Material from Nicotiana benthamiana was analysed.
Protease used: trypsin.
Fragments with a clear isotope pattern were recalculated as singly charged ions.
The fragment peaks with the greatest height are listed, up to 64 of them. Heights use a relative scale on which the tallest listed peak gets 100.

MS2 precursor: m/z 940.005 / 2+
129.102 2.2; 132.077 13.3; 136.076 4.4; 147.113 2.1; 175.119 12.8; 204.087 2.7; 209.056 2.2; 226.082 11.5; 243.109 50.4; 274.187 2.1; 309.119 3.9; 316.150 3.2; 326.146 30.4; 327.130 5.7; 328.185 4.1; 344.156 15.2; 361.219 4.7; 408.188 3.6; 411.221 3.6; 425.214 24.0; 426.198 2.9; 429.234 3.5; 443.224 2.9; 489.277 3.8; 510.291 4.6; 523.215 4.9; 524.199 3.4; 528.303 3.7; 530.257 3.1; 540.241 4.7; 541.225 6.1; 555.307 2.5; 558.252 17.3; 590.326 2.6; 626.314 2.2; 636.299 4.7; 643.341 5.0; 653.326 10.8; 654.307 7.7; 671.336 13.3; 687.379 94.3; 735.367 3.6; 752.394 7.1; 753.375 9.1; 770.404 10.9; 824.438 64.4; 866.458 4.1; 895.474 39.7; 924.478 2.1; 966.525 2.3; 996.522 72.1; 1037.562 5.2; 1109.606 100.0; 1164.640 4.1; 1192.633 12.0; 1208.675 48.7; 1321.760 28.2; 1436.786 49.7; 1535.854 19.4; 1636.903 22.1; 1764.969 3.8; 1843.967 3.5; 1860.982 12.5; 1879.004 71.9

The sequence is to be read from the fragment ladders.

The precursor ion (m/z 940.005, charge 2+) has a neutral mass of 1877.995 Da.

In the y series, reading runs from the C-terminus and begins at water plus a proton (19.018):
y1 175.119: +156.101 = R
y2 274.187: +99.068 = V
y3 361.219: +87.032 = S
y4 489.277: +128.058 = Q
y5 590.326: +101.049 = T
y6 687.379: +97.053 = P
y7 824.438: +137.059 = H
y8 895.474: +71.036 = A
y9 996.522: +101.048 = T
y10 1109.606: +113.084 = L/I
y11 1208.675: +99.069 = V
y12 1321.760: +113.085 = L/I
y13 1436.786: +115.026 = D
y14 1535.854: +99.068 = V
y15 1636.903: +101.049 = T
y16 1764.969: +128.066 = Q
The gap from the last y ion to the whole peptide (MH+) is 114.03, which corresponds to N

From a start of one proton (1.007), the b ions read from the N-terminal end:
b2 243.109: +242.102 = possibly N + Q (order not shown)
b3 344.156: +101.047 = T
b4 443.224: +99.068 = V
b5 558.252: +115.028 = D
b6 671.336: +113.084 = L/I
b7 770.404: +99.068 = V
b(n) 1192.633: +422.229 = residues not identified by this step

The matched peptide reads NQTVDLVLTAHPTQSVR and has a calculated mass of 1877.996 Da. The ladders do not distinguish L from I.

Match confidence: secure, 99%
Explained peaks: 1109.606 [y10], 687.379 [y6], 996.522 [y9], 1879.004 [precursor], 824.438 [y7], 243.109 [b2], 1436.786 [y13], 1208.675 [y11], 895.474 [y8], 326.146 [b3-H2O], 1321.760 [y12], 425.214 [b4-H2O], 1636.903 [y15], 1535.854 [y14], 558.252 [b5], 344.156 [b3], 671.336 [b6], 175.119 [y1], 1192.633 [b11], 226.082 [b2-NH3], 770.404 [b7], 653.326 [b6-H2O], 753.375 [b7-NH3], 654.307 [b6-NH3], 752.394 [b7-H2O], 541.225 [b5-NH3], 327.130 [b3-NH3], 1037.562 [b10-H2O], 643.341 [a6], 540.241 [b5-H2O], 361.219 [y3], 1164.640 [a11], 328.185 [int VDL], 866.458 [b8-NH3], 1764.969 [y16], 489.277 [y4], 429.234 [int TVDL], 316.150 [int TVD], 530.257 [a5], 443.224 [b4], 426.198 [b4-NH3], 590.326 [y5], 555.307 [y10++], 966.525 [b9-H2O], 274.187 [y2]